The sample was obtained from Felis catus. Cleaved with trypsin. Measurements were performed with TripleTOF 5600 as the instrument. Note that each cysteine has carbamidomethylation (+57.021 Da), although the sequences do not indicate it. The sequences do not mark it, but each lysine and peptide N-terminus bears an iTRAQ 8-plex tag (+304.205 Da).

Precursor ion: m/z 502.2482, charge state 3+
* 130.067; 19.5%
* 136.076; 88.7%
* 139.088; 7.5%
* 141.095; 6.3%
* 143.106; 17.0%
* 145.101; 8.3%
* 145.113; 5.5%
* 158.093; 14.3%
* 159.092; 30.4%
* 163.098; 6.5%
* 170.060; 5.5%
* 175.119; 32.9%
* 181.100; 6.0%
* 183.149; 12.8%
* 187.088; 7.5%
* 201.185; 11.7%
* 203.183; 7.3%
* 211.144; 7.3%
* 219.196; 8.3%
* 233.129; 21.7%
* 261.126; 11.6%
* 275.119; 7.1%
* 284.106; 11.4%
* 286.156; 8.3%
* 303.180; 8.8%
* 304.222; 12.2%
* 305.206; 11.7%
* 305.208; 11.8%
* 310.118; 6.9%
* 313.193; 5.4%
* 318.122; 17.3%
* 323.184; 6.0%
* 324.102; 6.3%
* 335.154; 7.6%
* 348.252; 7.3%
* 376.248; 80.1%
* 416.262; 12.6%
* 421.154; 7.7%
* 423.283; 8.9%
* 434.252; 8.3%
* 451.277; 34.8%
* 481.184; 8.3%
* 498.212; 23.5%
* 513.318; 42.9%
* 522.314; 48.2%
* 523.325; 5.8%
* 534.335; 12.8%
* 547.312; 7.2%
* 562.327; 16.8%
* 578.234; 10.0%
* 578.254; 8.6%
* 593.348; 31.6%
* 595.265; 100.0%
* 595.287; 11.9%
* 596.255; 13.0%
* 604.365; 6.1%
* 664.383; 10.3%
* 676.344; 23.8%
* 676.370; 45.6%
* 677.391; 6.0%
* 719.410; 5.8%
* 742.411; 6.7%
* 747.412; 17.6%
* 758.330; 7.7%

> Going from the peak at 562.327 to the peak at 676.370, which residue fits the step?
The step is 114.043; asparagine (N) has residue mass 114.043 and matches it.

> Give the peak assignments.
136.076 [immonium Y], 158.093 [y1-NH3], 159.092 [immonium W], 175.119 [y1], 318.122 [y2-NH3], 324.102 [internal-YC], 335.154 [y2], 348.252 [a1], 376.248 [b1], 421.154 [internal-PYC], 481.184 [y3-NH3], 498.212 [y3], 534.335 [a2], 562.327 [b2], 578.234 [y4-NH3], 595.265 [y4], 676.370 [b3], 719.410 [a4], 747.412 [b4], 758.330 [y5]

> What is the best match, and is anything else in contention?
AWNAYPYCR (99%)

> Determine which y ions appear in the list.
y1, y2, y3, y4 and y5.